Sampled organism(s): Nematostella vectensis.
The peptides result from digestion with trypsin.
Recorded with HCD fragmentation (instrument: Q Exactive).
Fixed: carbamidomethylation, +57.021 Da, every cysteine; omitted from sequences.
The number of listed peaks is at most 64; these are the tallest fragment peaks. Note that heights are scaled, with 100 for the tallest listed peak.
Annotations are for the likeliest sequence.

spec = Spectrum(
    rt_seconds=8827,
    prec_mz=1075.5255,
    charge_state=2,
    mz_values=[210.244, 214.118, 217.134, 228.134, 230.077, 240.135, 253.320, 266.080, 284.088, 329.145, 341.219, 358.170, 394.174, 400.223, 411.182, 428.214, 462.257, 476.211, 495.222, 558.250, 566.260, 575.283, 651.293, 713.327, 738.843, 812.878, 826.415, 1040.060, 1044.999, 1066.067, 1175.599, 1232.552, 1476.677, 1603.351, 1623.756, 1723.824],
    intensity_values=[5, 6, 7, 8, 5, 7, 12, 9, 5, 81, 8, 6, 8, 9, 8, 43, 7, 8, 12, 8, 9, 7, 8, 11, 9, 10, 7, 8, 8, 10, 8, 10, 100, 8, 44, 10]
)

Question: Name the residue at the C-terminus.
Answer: It is lysine (K).

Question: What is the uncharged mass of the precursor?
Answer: 2149.036 Da = 2 × (m/z − 1.00728).

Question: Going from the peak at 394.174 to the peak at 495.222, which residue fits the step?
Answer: A gap of 101.048 fits threonine (T), residue mass 101.048.

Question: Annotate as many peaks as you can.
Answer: 394.174 y3 +CSK | 495.222 y4 +T | 566.260 y5 +A | 713.327 y6 +F | 826.415 y7 +I | 1232.552 y11 | 1476.677 y13 +PF | 738.843 y13++ | 1623.756 y14 +F | 214.118 b2 +VN | 329.145 b3 +D | 428.214 b4 +V | 411.182 b4-NH3 | 230.077 int. ND

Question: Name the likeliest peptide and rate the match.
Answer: VNDVVFPFGFSDIFATCSK
Probability: 90%

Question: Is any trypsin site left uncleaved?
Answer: Missed sites: 0.